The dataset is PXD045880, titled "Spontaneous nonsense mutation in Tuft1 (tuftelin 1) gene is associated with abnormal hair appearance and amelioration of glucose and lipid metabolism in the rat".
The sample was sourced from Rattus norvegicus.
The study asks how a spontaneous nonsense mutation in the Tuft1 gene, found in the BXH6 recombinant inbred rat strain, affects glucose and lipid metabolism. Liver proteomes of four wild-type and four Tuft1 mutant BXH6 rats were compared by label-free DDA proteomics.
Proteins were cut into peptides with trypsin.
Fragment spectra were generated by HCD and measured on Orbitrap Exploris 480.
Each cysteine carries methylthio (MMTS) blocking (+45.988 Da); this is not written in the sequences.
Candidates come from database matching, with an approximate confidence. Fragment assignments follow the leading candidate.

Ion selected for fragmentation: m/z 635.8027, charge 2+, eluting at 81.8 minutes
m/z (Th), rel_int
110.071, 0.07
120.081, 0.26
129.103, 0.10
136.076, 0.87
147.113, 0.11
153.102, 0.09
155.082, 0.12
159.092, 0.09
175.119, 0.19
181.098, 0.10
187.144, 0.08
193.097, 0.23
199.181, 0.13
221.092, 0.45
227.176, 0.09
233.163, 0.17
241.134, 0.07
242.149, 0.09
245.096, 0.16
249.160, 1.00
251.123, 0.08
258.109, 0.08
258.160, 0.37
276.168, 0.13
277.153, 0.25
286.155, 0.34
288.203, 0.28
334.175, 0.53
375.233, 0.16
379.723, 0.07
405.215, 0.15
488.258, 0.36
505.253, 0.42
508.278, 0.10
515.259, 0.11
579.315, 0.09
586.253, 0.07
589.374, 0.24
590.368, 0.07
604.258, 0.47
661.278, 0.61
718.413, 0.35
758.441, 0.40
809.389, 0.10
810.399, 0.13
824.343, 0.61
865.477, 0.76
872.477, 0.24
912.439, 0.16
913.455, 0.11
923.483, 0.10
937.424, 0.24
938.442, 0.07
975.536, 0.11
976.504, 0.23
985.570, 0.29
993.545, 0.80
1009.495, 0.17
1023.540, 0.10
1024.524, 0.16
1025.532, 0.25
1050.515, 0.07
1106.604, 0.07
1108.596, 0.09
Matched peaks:
ion	m/z
y1 +K	147.113
y6	604.258
y7 +G	661.278
y8 +Y	824.343
y9 +L	937.424
y10 +L	1050.515
b2 +GY	221.092
b3 +L	334.175
y1-H2O	129.103
a2	193.097
immonium Y	136.076
Assignment: GYLLYGPPGCGK
Confidence: very strong, 99%
Also possible: none
PTMs: only the fixed ones
Chemical formula: C58H87N13O15S2
Share of listed intensity explained: 28%
Bonds covered: 6 of 11
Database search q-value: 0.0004
Measured neutral mass: 1269.591 Da
Order taken from the database: G1-Y2, P7-G11
Another precursor seems to contribute: YIQFETLVTR, 2+, precursor 635.35. Ions: y1 175.119, y2 276.168, b2 277.153, y3 375.233, b3 405.215, y6 718.413, y7 865.477